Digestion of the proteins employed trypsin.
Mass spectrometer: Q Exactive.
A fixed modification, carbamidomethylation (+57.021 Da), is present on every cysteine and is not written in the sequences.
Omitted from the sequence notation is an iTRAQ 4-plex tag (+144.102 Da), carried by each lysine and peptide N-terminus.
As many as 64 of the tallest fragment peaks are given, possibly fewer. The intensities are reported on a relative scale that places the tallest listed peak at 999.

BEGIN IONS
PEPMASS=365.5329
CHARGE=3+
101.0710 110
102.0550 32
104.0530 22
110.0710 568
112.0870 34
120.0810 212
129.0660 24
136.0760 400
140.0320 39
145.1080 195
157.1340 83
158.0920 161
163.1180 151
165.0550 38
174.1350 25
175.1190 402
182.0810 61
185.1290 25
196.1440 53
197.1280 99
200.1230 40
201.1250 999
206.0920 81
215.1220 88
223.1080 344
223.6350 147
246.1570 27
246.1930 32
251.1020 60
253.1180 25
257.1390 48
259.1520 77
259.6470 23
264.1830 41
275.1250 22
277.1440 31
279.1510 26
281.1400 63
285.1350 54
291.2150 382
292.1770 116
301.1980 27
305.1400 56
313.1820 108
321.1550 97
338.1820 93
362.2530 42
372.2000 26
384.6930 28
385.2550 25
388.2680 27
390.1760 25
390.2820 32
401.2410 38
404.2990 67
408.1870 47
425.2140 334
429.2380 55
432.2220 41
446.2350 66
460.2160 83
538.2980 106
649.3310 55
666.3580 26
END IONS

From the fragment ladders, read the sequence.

The uncharged mass of the precursor at m/z 365.5329 (3+) is 1093.577 Da.

The y series is read from the C-terminus and starts from water plus a proton (19.018):
y1 175.1190: +156.1012 = R
y2 338.1820: +163.0630 = Y
y3 425.2140: +87.0320 = S
y4 538.2980: +113.0840 = L/I
y5 666.3580: +128.0600 = Q
The last y ion falls 428.23 short of MH+, which corresponds to perhaps F + H, after taking off the terminal +144.10 (order unknown)

For the b series, read from the N-terminus and start from a proton (1.007):
b1 292.1770: +291.1697 = F with the terminal +144.10
b2 429.2380: +137.0610 = H

The match is the peptide FHQLSYR. Its calculated mass is 1093.579 Da. The steps do not tell L from I, so the letters chosen there are not shown by the ladders.

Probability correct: 99%
Peak identities: 101.0710 (imm Q) | 110.0710 (imm H) | 112.0870 (imm R-NH3) | 120.0810 (imm F) | 136.0760 (imm Y) | 145.1080 (intact tag) | 158.0920 (y1-NH3+) | 175.1190 (y1+) | 201.1250 (int. LS) | 215.1220 (b2++) | 223.1080 (int. SY-CO) | 251.1020 (int. SY) | 264.1830 (a1+) | 279.1510 (b3++) | 292.1770 (b1+) | 321.1550 (y2-NH3+) | 338.1820 (y2+) | 401.2410 (a2+) | 408.1870 (y3-NH3+) | 425.2140 (y3+) | 429.2380 (b2+) | 538.2980 (y4+) | 649.3310 (y5-NH3+) | 666.3580 (y5+)